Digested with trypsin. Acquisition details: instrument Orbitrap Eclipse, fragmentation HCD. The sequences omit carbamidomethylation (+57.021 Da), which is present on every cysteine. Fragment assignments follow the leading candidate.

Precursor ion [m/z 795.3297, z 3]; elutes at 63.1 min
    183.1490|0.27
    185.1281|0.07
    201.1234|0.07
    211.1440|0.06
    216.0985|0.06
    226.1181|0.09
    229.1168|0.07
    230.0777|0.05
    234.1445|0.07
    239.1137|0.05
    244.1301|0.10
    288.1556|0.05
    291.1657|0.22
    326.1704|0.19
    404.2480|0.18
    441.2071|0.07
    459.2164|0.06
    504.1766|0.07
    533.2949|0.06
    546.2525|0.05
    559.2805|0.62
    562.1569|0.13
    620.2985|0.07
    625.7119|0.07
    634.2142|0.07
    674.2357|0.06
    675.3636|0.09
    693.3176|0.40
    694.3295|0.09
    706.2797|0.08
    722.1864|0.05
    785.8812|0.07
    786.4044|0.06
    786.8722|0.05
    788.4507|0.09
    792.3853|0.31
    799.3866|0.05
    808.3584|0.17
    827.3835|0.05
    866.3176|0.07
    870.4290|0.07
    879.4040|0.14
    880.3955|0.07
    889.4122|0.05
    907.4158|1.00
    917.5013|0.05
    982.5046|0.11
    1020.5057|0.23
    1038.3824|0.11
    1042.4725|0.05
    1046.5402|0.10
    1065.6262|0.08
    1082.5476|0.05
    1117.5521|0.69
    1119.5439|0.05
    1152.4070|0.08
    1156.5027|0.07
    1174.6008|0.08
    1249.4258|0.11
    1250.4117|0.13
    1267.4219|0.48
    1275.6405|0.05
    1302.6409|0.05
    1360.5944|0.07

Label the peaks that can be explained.
234.1445 is y2, 291.1657 is y3, 404.2480 is y4, 533.2949 is y5, 693.3176 is y6, 792.3853 is y7, 907.4158 is y8, 1020.5057 is y9, 1117.5521 is y10, 559.2805 is y10^2, 244.1301 is b2, 459.2164 is b4, 546.2525 is b5, 706.2797 is b6, 866.3176 is b7, 1152.4070 is b10, 1267.4219 is b11, 634.2142 is b11^2, 889.4122 is y8-H2O, 226.1181 is b2-H2O, 441.2071 is b4-H2O, 1249.4258 is b11-H2O, 1250.4117 is b11-NH3, 625.7119 is b11-NH3^2, 674.2357 is b12-NH3^2, 183.1490 is PI-CO internal, 211.1440 is PI internal, 216.0985 is NT internal, 230.0777 is DN internal, 326.1704 is DPI internal, 504.1766 is DVCE internal

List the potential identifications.
DKNTSCCGDNDPIDVCEIGSK 99%
Likely interfering peptide: VEGFNYAGMGNSTNK/2 at m/z 794.85, with 229.1168 is b2, 620.2985 is y6, 808.3584 is y8, 1156.5027 is y11, 1360.5944 is y13